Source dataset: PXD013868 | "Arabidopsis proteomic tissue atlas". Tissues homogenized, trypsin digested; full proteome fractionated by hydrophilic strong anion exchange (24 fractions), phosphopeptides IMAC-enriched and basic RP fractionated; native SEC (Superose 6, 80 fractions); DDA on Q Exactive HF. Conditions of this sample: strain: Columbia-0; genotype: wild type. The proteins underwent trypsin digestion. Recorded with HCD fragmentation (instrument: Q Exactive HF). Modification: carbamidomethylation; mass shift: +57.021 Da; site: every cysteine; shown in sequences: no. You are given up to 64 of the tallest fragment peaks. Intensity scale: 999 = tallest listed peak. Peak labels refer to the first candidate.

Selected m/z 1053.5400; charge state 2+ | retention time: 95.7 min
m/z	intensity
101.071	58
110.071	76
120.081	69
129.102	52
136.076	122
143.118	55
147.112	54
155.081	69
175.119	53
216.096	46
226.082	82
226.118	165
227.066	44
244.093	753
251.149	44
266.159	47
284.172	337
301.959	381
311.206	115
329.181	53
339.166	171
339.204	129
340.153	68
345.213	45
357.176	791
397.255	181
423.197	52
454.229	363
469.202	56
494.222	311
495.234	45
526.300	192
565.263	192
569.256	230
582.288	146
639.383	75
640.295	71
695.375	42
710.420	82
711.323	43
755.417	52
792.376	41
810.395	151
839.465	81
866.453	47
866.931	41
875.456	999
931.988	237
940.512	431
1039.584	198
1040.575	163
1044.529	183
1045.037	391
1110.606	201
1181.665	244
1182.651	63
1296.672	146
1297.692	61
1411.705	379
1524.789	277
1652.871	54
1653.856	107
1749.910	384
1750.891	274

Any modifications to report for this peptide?
No, there is none to report.

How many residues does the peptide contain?
Residue count: 20.

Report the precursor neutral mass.
2105.065 Da = 2 × (m/z − 1.00728).

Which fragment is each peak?
875.46  y17++
357.18  b3+
244.09  b2+
940.51  y8+
1045.04  parent-NH3++
1749.91  y17+
1411.71  y13+
454.23  b4+
284.17  y2+
494.22  b5-NH3+
1524.79  y14+
1181.67  y11+
931.99  y18++
569.26  internal-PGALDD
1110.61  y10+
1039.58  y9+
565.26  b6-NH3+
526.30  y4+
1044.53  parent-H2O++
397.26  y3+
339.17  b3-H2O+
226.12  internal-PGA
810.40  b8+
582.29  b6+
1296.67  y12+
339.20  internal-LPGA
226.08  b2-H2O+
710.42  y6+
839.47  y7+
110.07  Imm-H
639.38  y5+
155.08  internal-PG
340.15  b3-NH3+
101.07  a1+
1652.87  y16+
147.11  y1+
329.18  a3+
129.10  y1-H2O+
866.45  y17-H2O++
266.16  y2-H2O+
216.10  a2+
227.07  b2-NH3+
251.15  internal-LH
695.38  b7+
866.93  y17-NH3++
792.38  b8-H2O+

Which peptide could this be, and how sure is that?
{"QDLPGALDDAAVTEALELHK": "99%"}

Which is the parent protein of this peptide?
ADP-ribosylation factor 3 (ARF3, P40940), residues 128 to 147.

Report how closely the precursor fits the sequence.
Since the calculated m/z is 1053.5393, the error works out to +0.7 ppm.

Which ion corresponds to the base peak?
The ion at m/z 875.456 is y17++, corresponding to the last 17 residues (PGALDDAAVTEALELHK), charge 2+.